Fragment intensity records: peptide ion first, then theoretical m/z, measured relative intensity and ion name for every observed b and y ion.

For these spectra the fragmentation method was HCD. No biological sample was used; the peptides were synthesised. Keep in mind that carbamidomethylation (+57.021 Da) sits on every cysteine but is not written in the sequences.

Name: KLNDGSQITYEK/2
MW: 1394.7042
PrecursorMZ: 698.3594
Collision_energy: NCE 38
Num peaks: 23
147.113 69 y(1)
242.186 18 b(2)
276.155 62 y(2)
308.158 6 b(6)++
356.229 16 b(3)
372.188 3 b(7)++
439.219 68 y(3)
471.256 28 b(4)
479.254 15 b(9)++
528.278 8 b(5)
540.266 100 y(4)
653.350 32 y(5)
743.368 64 b(7)
781.409 9 y(6)
856.452 21 b(8)
868.441 7 y(7)
925.463 25 y(8)
957.500 13 b(9)
1040.490 15 y(9)
1120.563 3 b(10)
1154.532 27 y(10)
1249.606 3 b(11)
1267.616 10 y(11)

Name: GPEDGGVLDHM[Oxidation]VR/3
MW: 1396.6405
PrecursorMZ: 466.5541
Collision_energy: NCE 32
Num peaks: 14
155.081 100 b(2)
175.119 96 y(1)
274.187 23 y(2)
279.644 32 y(4)++
284.124 16 b(3)
337.158 20 y(5)++
393.700 47 y(6)++
421.223 31 y(3)
500.256 49 y(9)++
557.769 46 y(10)++
558.282 80 y(4)
622.290 21 y(11)++
673.309 71 y(5)
786.393 77 y(6)

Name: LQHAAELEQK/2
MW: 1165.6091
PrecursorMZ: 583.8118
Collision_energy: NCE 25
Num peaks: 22
147.113 4 y(1)
242.150 19 b(2)
275.171 8 y(2)
379.209 16 b(3)
382.208 1 b(7)++
404.214 2 y(3)
446.730 1 b(8)++
450.246 8 b(4)
463.241 100 y(8)++
510.759 1 b(9)++
517.298 5 y(4)
521.283 3 b(5)
527.270 7 y(9)++
646.341 4 y(5)
650.326 4 b(6)
717.378 12 y(6)
763.410 3 b(7)
788.415 18 y(7)
892.452 7 b(8)
925.474 29 y(8)
1020.511 3 b(9)
1053.532 1 y(9)

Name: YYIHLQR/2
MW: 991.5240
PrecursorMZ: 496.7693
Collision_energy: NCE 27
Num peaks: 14
175.119 9 y(1)
277.164 41 y(4)++
303.178 14 y(2)
327.134 62 b(2)
333.706 58 y(5)++
415.238 39 y(6)++
416.262 39 y(3)
440.218 4 b(3)
553.320 100 y(4)
577.277 8 b(4)
666.405 88 y(5)
690.361 4 b(5)
818.420 2 b(6)
829.468 14 y(6)